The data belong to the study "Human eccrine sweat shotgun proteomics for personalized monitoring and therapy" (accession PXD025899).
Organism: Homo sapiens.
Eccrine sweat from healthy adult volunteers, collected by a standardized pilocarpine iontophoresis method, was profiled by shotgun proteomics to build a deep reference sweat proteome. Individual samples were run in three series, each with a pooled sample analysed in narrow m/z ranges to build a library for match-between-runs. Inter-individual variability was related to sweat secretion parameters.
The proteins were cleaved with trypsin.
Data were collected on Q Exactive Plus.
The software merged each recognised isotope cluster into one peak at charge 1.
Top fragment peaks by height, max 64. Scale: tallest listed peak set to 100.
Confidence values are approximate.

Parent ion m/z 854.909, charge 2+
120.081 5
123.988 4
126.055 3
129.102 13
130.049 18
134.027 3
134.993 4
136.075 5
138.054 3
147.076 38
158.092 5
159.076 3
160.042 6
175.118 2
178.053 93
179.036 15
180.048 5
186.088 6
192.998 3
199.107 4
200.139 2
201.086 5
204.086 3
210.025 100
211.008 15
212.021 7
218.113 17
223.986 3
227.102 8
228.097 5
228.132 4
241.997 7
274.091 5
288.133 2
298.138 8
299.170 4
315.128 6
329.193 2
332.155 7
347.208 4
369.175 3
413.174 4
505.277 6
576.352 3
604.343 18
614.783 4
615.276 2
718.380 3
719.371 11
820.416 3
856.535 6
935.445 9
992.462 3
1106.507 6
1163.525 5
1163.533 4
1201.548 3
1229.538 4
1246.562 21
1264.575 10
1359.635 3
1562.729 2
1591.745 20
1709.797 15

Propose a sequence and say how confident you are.
KAFSAVDTDGNGTINAQ
ID confidence: high

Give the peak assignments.
mz,ion
147.08,y1
1246.56,b13-H2O
130.05,y1-NH3
604.34,b6
218.11,y2
719.37,b7
1264.58,b13
935.45,b9
332.16,y3
315.13,y3-NH3
505.28,b5
1106.51,b11
201.09,y2-NH3
120.08,imm(F)
347.21,b3
299.17,internal INA
1163.53,b12
820.42,b8
576.35,a6
992.46,b10
1562.73,b16
329.19,b3-H2O
200.14,b2

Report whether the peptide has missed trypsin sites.
1, located after K1.

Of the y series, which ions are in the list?
y1, y2 and y3.

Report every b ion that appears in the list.
b2, b3, b5, b6, b7, b8, b9, b10, b11, b12, b13 and b16.

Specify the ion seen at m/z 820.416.
Identity of m/z 820.416: b8 - the first 8 residues (KAFSAVDT), charge 1+.